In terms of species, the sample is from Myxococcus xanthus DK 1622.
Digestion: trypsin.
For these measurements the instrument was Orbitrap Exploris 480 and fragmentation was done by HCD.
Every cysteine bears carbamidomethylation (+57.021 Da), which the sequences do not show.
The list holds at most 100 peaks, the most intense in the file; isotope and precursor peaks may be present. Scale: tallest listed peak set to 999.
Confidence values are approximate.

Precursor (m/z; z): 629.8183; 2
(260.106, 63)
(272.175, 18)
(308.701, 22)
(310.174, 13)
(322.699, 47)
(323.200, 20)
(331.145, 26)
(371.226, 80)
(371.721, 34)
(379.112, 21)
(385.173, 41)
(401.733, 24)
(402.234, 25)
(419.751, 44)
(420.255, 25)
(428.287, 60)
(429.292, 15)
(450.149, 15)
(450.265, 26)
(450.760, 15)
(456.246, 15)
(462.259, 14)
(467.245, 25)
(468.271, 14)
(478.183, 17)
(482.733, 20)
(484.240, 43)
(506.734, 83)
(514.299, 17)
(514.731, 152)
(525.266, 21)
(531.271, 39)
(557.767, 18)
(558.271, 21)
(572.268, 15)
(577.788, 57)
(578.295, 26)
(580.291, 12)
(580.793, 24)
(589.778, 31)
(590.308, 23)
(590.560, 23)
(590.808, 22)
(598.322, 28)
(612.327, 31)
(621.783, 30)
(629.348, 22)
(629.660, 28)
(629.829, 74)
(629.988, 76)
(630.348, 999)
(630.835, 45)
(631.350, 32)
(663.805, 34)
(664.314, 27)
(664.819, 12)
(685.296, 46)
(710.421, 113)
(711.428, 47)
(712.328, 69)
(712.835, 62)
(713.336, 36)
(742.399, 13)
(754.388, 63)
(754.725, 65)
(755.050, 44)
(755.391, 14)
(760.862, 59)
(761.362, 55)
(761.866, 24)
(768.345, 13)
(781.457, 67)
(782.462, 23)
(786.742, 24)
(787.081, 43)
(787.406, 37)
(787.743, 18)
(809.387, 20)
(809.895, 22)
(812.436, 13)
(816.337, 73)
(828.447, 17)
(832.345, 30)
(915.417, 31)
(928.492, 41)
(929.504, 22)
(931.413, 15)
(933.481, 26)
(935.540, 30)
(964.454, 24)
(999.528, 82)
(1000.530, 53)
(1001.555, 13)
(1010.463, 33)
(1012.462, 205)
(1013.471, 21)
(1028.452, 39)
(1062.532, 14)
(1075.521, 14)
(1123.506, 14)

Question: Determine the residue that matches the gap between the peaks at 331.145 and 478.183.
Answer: The separation is 147.038, consistent with methionine (M) with oxidation at residue mass 147.035.

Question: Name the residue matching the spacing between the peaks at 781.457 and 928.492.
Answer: gap=147.035; residue=methionine (M) with oxidation; residue mass=147.035

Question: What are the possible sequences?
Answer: VCAM[Oxidation]APNAPLAK
Confidence: 0.99

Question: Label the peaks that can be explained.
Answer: 710.421 y7, 999.528 y10, 781.457 y8, 260.106 b2, 428.287 y4, 1000.530 y10 isotope, 711.428 y7 isotope, 928.492 y9, 331.145 b3, 782.462 y8 isotope, 478.183 b4, 429.292 y4 isotope, 580.291 y11^2
Probable second peptide in the scan: M[Oxidation]TPVMCGSAYK (2+), giving 310.174 y2, 525.266 y5, 685.296 y6, 816.337 y7, 1012.462 y9